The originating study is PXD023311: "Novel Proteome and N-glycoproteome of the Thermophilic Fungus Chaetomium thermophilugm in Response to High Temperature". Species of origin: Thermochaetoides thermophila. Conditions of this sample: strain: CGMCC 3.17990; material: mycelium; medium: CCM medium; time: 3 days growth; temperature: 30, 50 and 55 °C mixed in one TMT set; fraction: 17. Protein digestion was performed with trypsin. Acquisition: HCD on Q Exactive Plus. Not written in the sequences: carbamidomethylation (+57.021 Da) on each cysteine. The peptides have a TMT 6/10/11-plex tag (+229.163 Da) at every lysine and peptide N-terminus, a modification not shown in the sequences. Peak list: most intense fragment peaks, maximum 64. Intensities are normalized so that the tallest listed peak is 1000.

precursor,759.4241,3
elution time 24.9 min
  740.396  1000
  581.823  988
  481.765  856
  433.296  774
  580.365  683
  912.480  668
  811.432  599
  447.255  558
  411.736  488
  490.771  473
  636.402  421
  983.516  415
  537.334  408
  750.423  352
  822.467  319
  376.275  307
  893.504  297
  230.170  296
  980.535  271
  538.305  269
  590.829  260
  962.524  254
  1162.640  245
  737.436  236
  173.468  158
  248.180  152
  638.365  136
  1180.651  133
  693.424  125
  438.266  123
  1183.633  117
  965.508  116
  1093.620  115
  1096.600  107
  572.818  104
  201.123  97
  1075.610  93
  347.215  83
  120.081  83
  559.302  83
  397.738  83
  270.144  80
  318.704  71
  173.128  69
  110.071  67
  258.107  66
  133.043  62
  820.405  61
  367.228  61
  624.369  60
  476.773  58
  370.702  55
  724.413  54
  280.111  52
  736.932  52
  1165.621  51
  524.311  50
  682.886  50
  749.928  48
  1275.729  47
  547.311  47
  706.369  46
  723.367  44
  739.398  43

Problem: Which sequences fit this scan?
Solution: HAVVGEASLSLATACFGK - probable

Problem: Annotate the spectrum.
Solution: 376.275 is y1; 433.296 is y2; 580.365 is y3; 740.396 is y4; 370.702 is y4^2; 811.432 is y5; 912.480 is y6; 983.516 is y7; 1096.600 is y8; 1183.633 is y9; 367.228 is b1; 438.266 is b2; 537.334 is b3; 636.402 is b4; 318.704 is b4^2; 693.424 is b5; 347.215 is b5^2; 822.467 is b6; 411.736 is b6^2; 893.504 is b7; 447.255 is b7^2; 980.535 is b8; 490.771 is b8^2; 1093.620 is b9; 547.311 is b9^2; 1180.651 is b10; 590.829 is b10^2; 682.886 is b12^2; 723.367 is y4-NH3; 965.508 is y7-H2O; 1165.621 is y9-H2O; 962.524 is b8-H2O; 481.765 is b8-H2O^2; 1075.610 is b9-H2O; 538.305 is b9-H2O^2; 1162.640 is b10-H2O; 581.823 is b10-H2O^2; 1275.729 is b11-H2O; 638.365 is b11-H2O^2; 724.413 is b13-H2O^2; 173.128 is internal SL-CO; 201.123 is internal SL; 258.107 is internal GEA; 110.071 is imm. H; 120.081 is imm. F; 133.043 is imm. C(cam); 230.170 is whole tag